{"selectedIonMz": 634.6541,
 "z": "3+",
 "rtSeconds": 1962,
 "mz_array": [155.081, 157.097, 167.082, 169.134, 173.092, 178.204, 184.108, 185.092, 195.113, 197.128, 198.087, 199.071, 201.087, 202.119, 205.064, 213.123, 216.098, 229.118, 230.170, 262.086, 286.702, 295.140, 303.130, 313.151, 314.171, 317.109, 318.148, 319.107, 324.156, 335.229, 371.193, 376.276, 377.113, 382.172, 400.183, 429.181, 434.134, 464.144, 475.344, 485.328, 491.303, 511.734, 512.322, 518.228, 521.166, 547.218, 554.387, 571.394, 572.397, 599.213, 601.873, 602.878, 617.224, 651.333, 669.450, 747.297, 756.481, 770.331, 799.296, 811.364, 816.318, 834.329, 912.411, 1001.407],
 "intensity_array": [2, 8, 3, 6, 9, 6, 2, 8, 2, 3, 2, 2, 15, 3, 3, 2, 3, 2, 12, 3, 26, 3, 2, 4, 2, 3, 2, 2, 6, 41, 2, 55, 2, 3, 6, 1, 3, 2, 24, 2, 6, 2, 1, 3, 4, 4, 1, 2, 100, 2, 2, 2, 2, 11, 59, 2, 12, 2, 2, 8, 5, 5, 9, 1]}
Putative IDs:
* AELGM(ox)NDSPSQSPPVK(tmt)	0.99
Elemental formula: C77[13C]4H133N20[15N]O29S; Calculated monoisotopic mass: 1900.9403 Da; Cleavages seen: 11 of 15; Measured neutral mass: 1900.940 Da
Marked peaks: 376.276 (y(1)); 475.344 (y(2)); 572.397 (y(3)); 286.702 (y(3)++); 669.450 (y(4)); 335.229 (y(4)++); 756.481 (y(5)); 201.087 (b(2)); 314.171 (b(3)); 371.193 (b(4)); 518.228 (b(5)); 747.297 (b(7)); 834.329 (b(8)); 554.387 (y(3)-H2O); 770.331 (b(8)-CH4SO); 816.318 (b(8)-H2O); 173.092 (a(2)); 157.097 (int. SP-CO); 167.082 (int. SP-H2O); 169.134 (int. PV-CO); 185.092 (int. SP); 195.113 (int. PP); 197.128 (int. PV); 198.087 (int. SQ-H2O); 205.064 (int. GM(ox)); 216.098 (int. SQ); 262.086 (int. M(ox)N); 295.140 (int. PSQ-H2O); 303.130 (int. SQS); 313.151 (int. PSQ); 317.109 (int. NDS); 318.148 (int. LGM(ox)); 319.107 (int. GM(ox)N); 377.113 (int. M(ox)ND); 400.183 (int. SPSQ); 434.134 (int. GM(ox)ND); 464.144 (int. M(ox)NDS); 230.170 (whole tag)

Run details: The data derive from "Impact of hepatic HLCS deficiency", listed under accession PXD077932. Sample species: Mus musculus. Experimental condition: run type: fraction series; material: liver; genotype: Hlcs floxed; time: 24 h fasted; tmt mix: eGFP-injected control and iCre-injected Hlcs liver knockout; fraction: 3. The sample was digested using trypsin. Note that the data were acquired on Orbitrap Fusion Lumos with HCD fragmentation.